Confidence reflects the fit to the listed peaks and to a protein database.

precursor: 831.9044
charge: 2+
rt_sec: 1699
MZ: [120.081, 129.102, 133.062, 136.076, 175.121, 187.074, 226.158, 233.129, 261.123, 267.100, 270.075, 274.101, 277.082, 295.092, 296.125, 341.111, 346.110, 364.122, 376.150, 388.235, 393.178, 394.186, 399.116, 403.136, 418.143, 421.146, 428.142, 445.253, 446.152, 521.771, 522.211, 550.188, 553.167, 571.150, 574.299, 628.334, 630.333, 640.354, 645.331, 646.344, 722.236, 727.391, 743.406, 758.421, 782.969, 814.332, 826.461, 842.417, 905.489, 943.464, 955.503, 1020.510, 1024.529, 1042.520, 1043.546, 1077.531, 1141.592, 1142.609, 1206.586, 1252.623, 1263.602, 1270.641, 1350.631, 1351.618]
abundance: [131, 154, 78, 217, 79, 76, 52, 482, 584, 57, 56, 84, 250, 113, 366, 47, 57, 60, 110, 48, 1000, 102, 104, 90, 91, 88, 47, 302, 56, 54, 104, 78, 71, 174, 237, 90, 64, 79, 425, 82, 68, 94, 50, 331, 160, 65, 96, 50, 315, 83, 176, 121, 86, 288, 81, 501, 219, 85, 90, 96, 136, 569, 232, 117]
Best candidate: MPSPKVSDTVVEPYN
Reliability: 99%
Other contenders: none in contention
Elemental formula: C73H115N17O25S; Error: -1.7 ppm; Matched intensity: 36%; Order taken from the database: M1-V6
Marked peaks:
133.062  y1+
296.125  y2+
393.178  y3+
522.211  y4+
640.354  b6+
727.391  b7+
842.417  b8+
943.464  b9+
1042.520  b10+
521.771  b10++
1141.592  b11+
1270.641  b12+
376.150  y3-NH3+
1024.529  b10-H2O+
1252.623  b12-H2O+
628.334  internal PKVSDT
136.076  imm. Y
394.186  y3+ 13C
1142.609  b11+ 13C

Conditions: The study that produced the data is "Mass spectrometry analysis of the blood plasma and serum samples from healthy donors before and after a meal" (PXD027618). Taxon: Homo sapiens. The sample: material: blood serum; clinical group: healthy; extract: endogenous peptides (below 10 kDa ultrafiltrate, C18 desalted). Protease: none. The peptides were measured on Q Exactive HF.